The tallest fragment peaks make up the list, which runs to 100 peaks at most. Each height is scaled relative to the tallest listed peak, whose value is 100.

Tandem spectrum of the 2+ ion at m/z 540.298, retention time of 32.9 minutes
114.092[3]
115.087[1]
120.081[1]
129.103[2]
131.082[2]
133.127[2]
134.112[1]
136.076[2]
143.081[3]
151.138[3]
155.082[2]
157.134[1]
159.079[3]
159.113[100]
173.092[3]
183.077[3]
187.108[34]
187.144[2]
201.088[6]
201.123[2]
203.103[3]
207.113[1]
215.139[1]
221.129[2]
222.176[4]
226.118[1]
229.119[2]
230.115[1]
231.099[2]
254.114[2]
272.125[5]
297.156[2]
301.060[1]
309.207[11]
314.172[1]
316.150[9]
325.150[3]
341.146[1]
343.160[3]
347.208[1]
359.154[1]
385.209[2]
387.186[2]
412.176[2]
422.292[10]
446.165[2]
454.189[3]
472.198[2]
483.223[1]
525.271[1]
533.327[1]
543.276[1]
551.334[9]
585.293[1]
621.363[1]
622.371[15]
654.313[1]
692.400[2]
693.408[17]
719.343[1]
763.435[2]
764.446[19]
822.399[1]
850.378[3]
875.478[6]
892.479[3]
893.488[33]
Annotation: [(151.138, "y1"), (222.176, "y2"), (309.207, "y3"), (422.292, "y4"), (551.334, "y5"), (622.371, "y6"), (693.408, "y7"), (347.208, "y7²⁺"), (764.446, "y8"), (893.488, "y9"), (187.108, "b2"), (316.150, "b3"), (387.186, "b4"), (133.127, "y1-H2O"), (134.112, "y1-NH3"), (533.327, "y5-H2O"), (875.478, "y9-H2O"), (159.113, "a2"), (115.087, "int. AA-CO"), (143.081, "int. AA"), (173.092, "int. EA-CO"), (183.077, "int. EA-H2O"), (201.088, "int. EA"), (201.123, "int. LS"), (229.119, "int. VE"), (254.114, "int. EAA-H2O"), (272.125, "int. EAA"), (314.172, "int. AEL"), (343.160, "int. EAAA"), (385.209, "int. AAEL")]
Sequences that fit:
- SVEAAAELSAK[+4.0251] [near certain, 99%]
Molecular formula: C45H74[2H]4N12O18 | Share of listed intensity explained: 82% | Backbone bonds with an ion: 9 of 10 | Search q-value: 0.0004 | Protein match: Parathymosin (PTMS, P20962) | Taxon: Homo sapiens | Observed mass: 1078.581 Da | Order taken from the database: S1-V2

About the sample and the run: This one is from Homo sapiens. The study asks how cells tolerate RNA damage caused by the chemotherapeutic nucleoside analogue azacytidine, and identifies RNF25 as a resistance factor and GCN1/GCN2 as mediators of the integrated stress response. Triple-SILAC-labelled HAP1 cells of different genotypes (control AAVS, RNF25, GCN1 or GCN2 knockout) were treated with cytidine or azacytidine for 4 hours. Labels were pooled, and ubiquitylome (diGly) and phosphoproteome enrichments were analysed. Recorded for this sample: strain: HAP1; material: cells; dose: 5 µM; time: 4 hours; extract: diGly (ubiquitin remnant) peptide enrichment. The sample was digested using trypsin. Instrument and fragmentation method: Q Exactive Plus, HCD.